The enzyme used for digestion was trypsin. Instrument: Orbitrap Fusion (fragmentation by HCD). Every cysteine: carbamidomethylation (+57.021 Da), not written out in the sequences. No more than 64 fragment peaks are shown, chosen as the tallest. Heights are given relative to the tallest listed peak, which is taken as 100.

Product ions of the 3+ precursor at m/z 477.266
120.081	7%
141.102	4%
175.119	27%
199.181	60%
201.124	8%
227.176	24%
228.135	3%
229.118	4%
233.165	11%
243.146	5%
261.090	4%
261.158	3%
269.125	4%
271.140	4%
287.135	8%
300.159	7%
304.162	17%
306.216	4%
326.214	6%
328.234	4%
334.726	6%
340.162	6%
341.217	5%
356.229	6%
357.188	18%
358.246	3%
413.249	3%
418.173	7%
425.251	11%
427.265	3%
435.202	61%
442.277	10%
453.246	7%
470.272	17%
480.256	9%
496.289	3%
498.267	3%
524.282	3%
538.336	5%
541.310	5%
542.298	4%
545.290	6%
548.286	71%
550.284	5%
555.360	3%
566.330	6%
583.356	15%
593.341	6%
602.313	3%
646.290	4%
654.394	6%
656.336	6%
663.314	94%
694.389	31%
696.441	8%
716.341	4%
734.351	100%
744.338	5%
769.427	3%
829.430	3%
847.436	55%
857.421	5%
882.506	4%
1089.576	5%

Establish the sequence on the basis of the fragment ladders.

Neutral mass 1428.776 Da (precursor m/z 477.266, 3+).

y-ion ladder, read starting at the C-terminus, from H2O plus a proton (19.018):
y1 175.119: +156.101 = R
y2 304.162: +129.043 = E
y3 435.202: +131.040 = M
y4 548.286: +113.084 = L/I
y5 663.314: +115.028 = D
y6 734.351: +71.037 = A
y7 847.436: +113.085 = L/I
y 1089.576: +242.140 = maybe E + L/I, or K + N; order not shown
Interval from the last y ion to the full peptide (MH+): 340.21 = an open gap

b series, read from the N-terminus, starting from a proton (1.007):
b2 227.176: +226.169 = maybe L/I + L/I
b3 341.217: +114.041 = N
b 583.356: +242.139 = maybe E + L/I, or K + N; order not shown
b 696.441: +113.085 = L/I
b 882.506: +186.065 = maybe W, or A + D, or E + G; order not shown

Partial sequence: {226.169}N{242.139}LADLMER. Any L could be I.

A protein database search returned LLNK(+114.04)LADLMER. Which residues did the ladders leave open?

226.169 Da is LL, whose residues add up to 226.168.
242.139 Da is K(+114.04), whose residues add up to 242.138.
The peptide's calculated mass is 1428.776 Da.

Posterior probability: 0.99
Marked peaks:
175.119	y(1)
304.162	y(2)
435.202	y(3)
548.286	y(4)
663.314	y(5)
734.351	y(6)
847.436	y(7)
1089.576	y(8)
545.290	y(8)(2+)
602.313	y(9)(2+)
227.176	b(2)
341.217	b(3)
583.356	b(4)
696.441	b(5)
882.506	b(7)
287.135	y(2)-NH3
418.173	y(3)-NH3
646.290	y(5)-NH3
716.341	y(6)-H2O
829.430	y(7)-H2O
566.330	b(4)-NH3
199.181	a(2)
555.360	a(4)
201.124	internal-DL-CO
228.135	internal-LN
229.118	internal-DL
261.090	internal-ME
328.234	internal-K(+114.04)L-CO
356.229	internal-K(+114.04)L
357.188	internal-NK(+114.04)
427.265	internal-K(+114.04)LA
470.272	internal-LNK(+114.04)
541.310	internal-NK(+114.04)LA
542.298	internal-K(+114.04)LAD